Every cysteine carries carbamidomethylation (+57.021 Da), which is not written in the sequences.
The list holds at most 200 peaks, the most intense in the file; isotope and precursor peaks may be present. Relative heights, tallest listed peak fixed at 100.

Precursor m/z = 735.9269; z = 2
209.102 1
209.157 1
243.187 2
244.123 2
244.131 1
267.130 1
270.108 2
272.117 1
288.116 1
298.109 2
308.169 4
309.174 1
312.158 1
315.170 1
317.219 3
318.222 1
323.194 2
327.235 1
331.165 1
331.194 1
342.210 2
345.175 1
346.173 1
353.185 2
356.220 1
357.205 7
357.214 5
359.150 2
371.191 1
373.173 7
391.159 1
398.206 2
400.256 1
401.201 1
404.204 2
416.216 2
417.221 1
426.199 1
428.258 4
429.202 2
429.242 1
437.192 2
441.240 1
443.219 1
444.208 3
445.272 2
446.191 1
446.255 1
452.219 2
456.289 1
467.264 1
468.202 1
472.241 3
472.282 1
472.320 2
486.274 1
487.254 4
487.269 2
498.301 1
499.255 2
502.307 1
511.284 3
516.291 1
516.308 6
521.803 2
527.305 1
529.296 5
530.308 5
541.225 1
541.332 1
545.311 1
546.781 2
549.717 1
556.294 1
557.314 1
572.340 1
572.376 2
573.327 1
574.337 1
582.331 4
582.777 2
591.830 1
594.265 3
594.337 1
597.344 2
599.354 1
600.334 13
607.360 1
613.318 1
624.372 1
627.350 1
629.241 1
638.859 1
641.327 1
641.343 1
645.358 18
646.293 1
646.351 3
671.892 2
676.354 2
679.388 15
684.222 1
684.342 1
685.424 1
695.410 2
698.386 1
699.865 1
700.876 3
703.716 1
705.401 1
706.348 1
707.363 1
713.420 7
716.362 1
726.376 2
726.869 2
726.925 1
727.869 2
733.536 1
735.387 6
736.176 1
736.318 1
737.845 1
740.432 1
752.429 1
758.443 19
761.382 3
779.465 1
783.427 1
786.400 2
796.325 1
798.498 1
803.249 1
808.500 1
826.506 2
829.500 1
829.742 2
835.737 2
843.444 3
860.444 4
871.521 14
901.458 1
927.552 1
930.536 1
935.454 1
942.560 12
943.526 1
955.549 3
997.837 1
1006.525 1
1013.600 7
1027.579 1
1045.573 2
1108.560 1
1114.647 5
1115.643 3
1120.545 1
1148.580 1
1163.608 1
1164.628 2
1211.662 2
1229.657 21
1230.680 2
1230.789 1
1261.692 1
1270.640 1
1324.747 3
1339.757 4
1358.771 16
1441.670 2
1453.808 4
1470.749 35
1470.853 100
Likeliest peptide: IKDTAALLEAQGLK
How sure: 0.99
Theoretical neutral mass: 1469.8453 Da
Mass error: -4.1 ppm
Explained intensity: 53%
From protein: ferredoxin--NADP(+) reductase (CCNA_03314, A0A0H3CCT2)
Protein positions: 279-292
Cleavage: one end was not made by the enzyme
Stretches of unproven order: none
Fragment ions: internal TAA = 244.131 | y3+ = 317.219 | y3+ iso1 = 318.222 | internal KDT = 345.175 | internal LLE = 356.220 | b3+ = 357.214 | internal KDTA = 416.216 | internal KDTA iso1 = 417.221 | y4-NH3+ = 428.258 | b4-NH3+ = 441.240 | y4+ = 445.272 | y10-H2O++ = 498.301 | b5-H2O+ = 511.284 | y5+ = 516.308 | b5+ = 529.296 | a6+ = 572.340 | b6-H2O+ = 582.331 | b6+ = 600.334 | y6-H2O+ = 627.350 | y6+ = 645.358 | y13++ = 679.388 | a7+ = 685.424 | b7-H2O+ = 695.410 | b7+ = 713.420 | precursor-H2O++ = 726.925 | y7-H2O+ = 740.432 | y7+ = 758.443 | b8-H2O+ = 808.500 | b8+ = 826.506 | y8+ = 871.521 | a9+ = 927.552 | y9+ = 942.560 | b9+ = 955.549 | y10+ = 1013.600 | y11+ = 1114.647 | y11+ iso1 = 1115.643 | b12+ = 1211.662 | y12+ = 1229.657 | b13+ = 1324.747 | y13-H2O+ = 1339.757 | precursor+ = 1470.853

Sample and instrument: The material is from Caulobacter vibrioides NA1000. Experimental condition: strain: NA1000; material: whole cells. The peptides result from digestion with trypsin. The peptides were measured on timsTOF Pro.